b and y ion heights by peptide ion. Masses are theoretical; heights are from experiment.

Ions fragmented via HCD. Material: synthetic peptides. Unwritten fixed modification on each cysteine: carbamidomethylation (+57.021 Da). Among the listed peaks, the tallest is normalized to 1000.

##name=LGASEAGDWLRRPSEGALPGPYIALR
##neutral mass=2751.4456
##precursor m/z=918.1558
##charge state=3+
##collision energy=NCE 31
M/Z  Intensity  ion
886.51  1000  y8
175.12  968  y1
656.84  451  b12^2
1026.58  412  y18^2
933.98  401  b18^2
443.76  366  y8^2
813.41  349  b15^2
171.11  280  b2
701.31  272  b8
1011.01  271  b20^2
1141.07  256  b22^2
1127.66  246  y11
798.95  204  y15^2
877.43  202  b17^2
1289.67  196  b25^2
1440.78  193  y14
242.15  177  b3
1233.13  176  b24^2
789.46  142  y7
732.44  91  y6
1197.61  91  b23^2
366.72  80  y6^2
748.88  71  b14^2
458.22  69  b5
1312.68  68  b12
1156.57  67  b11
999.60  61  y9
841.92  58  b16^2
500.30  56  y9^2
329.18  50  b4
288.20  48  y2
359.24  43  y3
1112.60  37  y20^2
529.26  31  b6
472.32  24  y4
$$$$

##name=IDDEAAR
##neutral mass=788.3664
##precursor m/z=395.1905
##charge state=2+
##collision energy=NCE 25
M/Z  Intensity  ion
676.29  1000  y6
561.26  658  y5
229.12  217  b2
175.12  194  y1
446.24  129  y4
317.19  119  y3
$$$$

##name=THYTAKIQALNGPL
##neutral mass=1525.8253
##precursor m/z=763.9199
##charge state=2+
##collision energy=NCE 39
M/Z  Intensity  ion
239.11  1000  b2
229.15  889  y2
402.18  368  b3
574.26  134  b5
286.18  107  y3
503.22  94  b4
815.44  57  b7
702.36  52  b6
132.10  29  y1
$$$$

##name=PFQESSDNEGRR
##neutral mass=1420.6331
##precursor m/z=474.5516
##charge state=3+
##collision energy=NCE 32
M/Z  Intensity  ion
662.80  1000  y11^2
589.26  785  b5
589.26  785  y10^2
525.23  326  y9^2
316.17  270  y5^2
460.71  251  y8^2
245.13  141  b2
175.12  92  y1
631.33  70  y5
373.19  49  b3
388.24  41  y3
417.20  35  y7^2
194.62  34  y3^2
502.23  17  b4
373.68  15  y6^2
920.42  10  y8
1049.46  8  y9
791.32  8  b7
833.39  5  y7
259.15  4  y4^2
517.28  4  y4
624.27  3  b11^2
331.22  2  y2
905.36  2  b8
$$$$

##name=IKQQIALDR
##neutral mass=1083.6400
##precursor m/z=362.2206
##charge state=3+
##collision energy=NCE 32
M/Z  Intensity  ion
474.27  1000  y4
175.12  746  y1
403.23  617  y3
290.15  242  y2
587.35  160  y5
715.41  145  y6
370.24  106  b3
498.30  99  b4
843.47  98  y7
242.19  79  b2
486.29  53  y8^2
202.12  11  y3^2
249.66  11  b4^2
611.39  10  b5
185.63  6  b3^2
237.64  5  y4^2
$$$$

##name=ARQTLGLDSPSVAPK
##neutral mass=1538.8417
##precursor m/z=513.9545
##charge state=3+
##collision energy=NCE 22
M/Z  Intensity  ion
598.36  1000  y6
627.36  963  b6
800.41  857  y8
299.68  653  y6^2
570.34  534  b5
685.39  532  y7
428.24  454  b8^2
471.75  452  b9^2
457.25  441  b4
457.25  441  y9^2
370.72  401  b7^2
244.17  368  y2
343.20  360  y7^2
740.44  302  b7
855.47  176  b8
315.20  171  y3
970.52  169  y10
314.18  153  b6^2
501.30  137  y5
648.85  121  b13^2
942.50  120  b9
485.76  104  y10^2
147.11  103  y1
400.71  100  y8^2
613.33  56  b12^2
913.50  39  y9
285.67  36  b5^2
$$$$

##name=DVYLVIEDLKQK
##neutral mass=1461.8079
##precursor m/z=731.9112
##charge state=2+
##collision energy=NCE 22
M/Z  Intensity  ion
873.50  1000  y7
624.86  773  y10^2
972.57  757  y8
378.17  756  b3
491.25  743  b4
590.32  556  b5
760.42  361  y6
1085.66  276  y9
516.35  186  y4
631.38  185  y5
543.33  171  y9^2
275.17  161  y2
947.47  158  b8
703.40  156  b6
215.10  127  b2
147.11  108  y1
1060.56  100  b9
403.27  99  y3
1248.72  97  y10
674.40  73  y11^2
832.45  71  b7
1316.71  70  b11
486.79  23  y8^2
$$$$

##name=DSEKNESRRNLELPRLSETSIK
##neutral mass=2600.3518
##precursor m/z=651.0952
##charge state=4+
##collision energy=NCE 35
M/Z  Intensity  ion
781.39  1000  b20^3
147.11  884  y1
752.38  316  b19^3
718.70  287  b18^3
819.09  277  b21^3
729.85  141  b12^2
260.20  124  y2
608.98  94  b15^3
572.34  88  y10^2
800.44  77  y20^3
714.73  71  y18^3
633.70  61  y16^3
448.28  60  y4
551.77  58  b9^2
203.07  50  b2
777.44  42  y7
664.35  41  y6
693.40  36  y12^2
577.32  36  y5
$$$$

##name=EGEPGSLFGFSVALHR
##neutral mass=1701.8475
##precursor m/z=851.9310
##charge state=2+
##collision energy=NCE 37
M/Z  Intensity  ion
886.49  1000  y8
1033.56  882  y9
175.12  449  y1
682.40  341  y6
1146.64  223  y10
1290.70  219  y12
829.47  217  y7
312.18  208  y2
496.30  198  y4
1387.75  196  y13
1233.67  142  y11
425.26  128  y3
187.07  116  b2
595.37  111  y5
694.38  79  y13^2
517.28  31  y9^2
316.11  29  b3
670.30  23  b7
$$$$

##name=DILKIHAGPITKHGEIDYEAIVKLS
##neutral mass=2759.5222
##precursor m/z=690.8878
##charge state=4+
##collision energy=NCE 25
M/Z  Intensity  ion
711.04  1000  b19^3
734.72  933  b20^3
668.03  528  b18^3
772.42  495  b21^3
613.68  472  b17^3
630.42  452  y6
844.81  417  y23^3
347.23  398  y3
219.13  376  y2
446.30  361  y4
638.35  331  y17^3
229.12  321  b2
559.38  277  y5
1101.58  252  b20^2
848.50  243  b8
805.44  229  b22^3
106.05  228  y1
575.33  217  b16^3
920.01  216  b17^2
759.46  189  y7
1158.12  144  b21^2
848.14  142  b23^3
681.04  140  y19^3
424.75  128  b8^2
1001.54  128  b18^2
360.72  112  b6^2
862.50  112  b16^2
657.36  110  y18^3
461.77  106  y8^2
1037.55  95  y9
801.43  86  y14^2
396.24  85  b7^2
805.95  84  b15^2
922.52  84  y8
1207.66  83  b22^2
720.44  79  b6
342.20  73  b3
280.19  73  y5^2
529.82  72  b10^2
580.35  70  b11^2
985.53  66  y18^2
644.39  60  b12^2
315.71  55  y6^2
537.64  48  b15^3
110.07  39  imm H
$$$$

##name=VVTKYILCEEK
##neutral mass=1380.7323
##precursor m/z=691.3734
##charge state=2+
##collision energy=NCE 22
M/Z  Intensity  ion
592.30  1000  y9^2
954.46  594  y7
1183.60  339  y9
199.14  186  b2
276.16  184  y2
678.31  155  y5
704.43  151  b6
641.84  136  y10^2
817.52  133  b7
147.11  121  y1
1106.59  112  b9
541.78  93  y8^2
565.23  88  y4
$$$$

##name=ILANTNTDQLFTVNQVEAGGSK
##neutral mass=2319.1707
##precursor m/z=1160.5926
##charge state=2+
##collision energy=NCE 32
M/Z  Intensity  ion
889.44  1000  y9
1236.62  854  y12
1089.55  818  y11
548.27  697  y6
419.22  619  y5
348.19  528  y4
988.51  432  y10
227.18  413  b2
647.34  374  y7
1349.71  310  y13
1592.79  275  y15
775.39  255  y8
1477.76  182  y14
298.21  125  b3
1807.88  119  y17
1693.84  118  y16
513.30  102  b5
234.14  62  y2
147.11  44  y1
$$$$

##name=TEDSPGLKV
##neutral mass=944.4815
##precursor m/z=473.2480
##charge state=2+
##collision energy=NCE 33
M/Z  Intensity  ion
715.40  1000  y7
118.09  850  y1
513.34  827  y5
231.10  617  b2
246.18  402  y2
844.44  221  y8
346.12  161  b3
257.17  119  y5^2
359.27  85  y3
416.29  77  y4
587.23  52  b6
$$$$